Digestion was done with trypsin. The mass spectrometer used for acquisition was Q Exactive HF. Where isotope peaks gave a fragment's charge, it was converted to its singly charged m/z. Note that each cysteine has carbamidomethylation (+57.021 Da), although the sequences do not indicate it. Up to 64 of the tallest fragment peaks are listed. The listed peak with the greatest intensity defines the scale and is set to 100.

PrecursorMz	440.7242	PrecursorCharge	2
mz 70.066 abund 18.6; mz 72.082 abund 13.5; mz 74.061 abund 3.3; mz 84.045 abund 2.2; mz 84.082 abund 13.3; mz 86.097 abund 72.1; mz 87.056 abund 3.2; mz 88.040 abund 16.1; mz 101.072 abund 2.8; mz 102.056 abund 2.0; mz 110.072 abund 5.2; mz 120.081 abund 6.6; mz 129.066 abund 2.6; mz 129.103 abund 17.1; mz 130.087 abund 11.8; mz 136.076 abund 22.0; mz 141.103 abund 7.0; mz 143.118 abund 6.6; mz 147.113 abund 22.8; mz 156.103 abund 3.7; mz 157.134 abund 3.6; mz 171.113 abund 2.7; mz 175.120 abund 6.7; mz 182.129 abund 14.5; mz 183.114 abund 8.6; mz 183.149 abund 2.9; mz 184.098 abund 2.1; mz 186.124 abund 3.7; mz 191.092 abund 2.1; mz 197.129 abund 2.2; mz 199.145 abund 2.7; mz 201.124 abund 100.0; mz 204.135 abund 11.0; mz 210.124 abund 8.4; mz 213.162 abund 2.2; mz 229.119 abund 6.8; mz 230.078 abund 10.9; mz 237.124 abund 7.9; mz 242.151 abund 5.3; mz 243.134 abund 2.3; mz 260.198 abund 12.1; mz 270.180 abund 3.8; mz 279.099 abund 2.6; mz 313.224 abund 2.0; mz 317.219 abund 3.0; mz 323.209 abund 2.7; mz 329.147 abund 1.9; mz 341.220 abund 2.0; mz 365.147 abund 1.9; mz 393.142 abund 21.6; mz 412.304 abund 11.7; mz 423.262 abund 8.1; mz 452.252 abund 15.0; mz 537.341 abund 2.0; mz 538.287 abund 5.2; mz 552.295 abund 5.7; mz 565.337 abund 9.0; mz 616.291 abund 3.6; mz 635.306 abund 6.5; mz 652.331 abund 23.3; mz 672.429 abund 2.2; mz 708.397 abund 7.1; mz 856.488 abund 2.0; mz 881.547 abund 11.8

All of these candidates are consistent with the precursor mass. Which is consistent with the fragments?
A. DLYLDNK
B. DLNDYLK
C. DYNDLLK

DLNDYLK, option B. How many b and y ions does each candidate match? 3 for A, 6 for B and 4 for C.

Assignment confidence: 99%
Annotated peaks: [(147.113, "y1"), (260.198, "y2"), (423.262, "y3"), (538.287, "y4"), (652.331, "y5"), (229.119, "b2"), (129.103, "y1-H2O"), (130.087, "y1-NH3"), (635.306, "y5-NH3"), (88.040, "a1"), (201.124, "a2"), (230.078, "int(ND)"), (279.099, "int(DY)"), (393.142, "int(NDY)"), (84.082, "immonium K-NH3"), (86.097, "immonium L/I"), (87.056, "immonium N"), (136.076, "immonium Y")]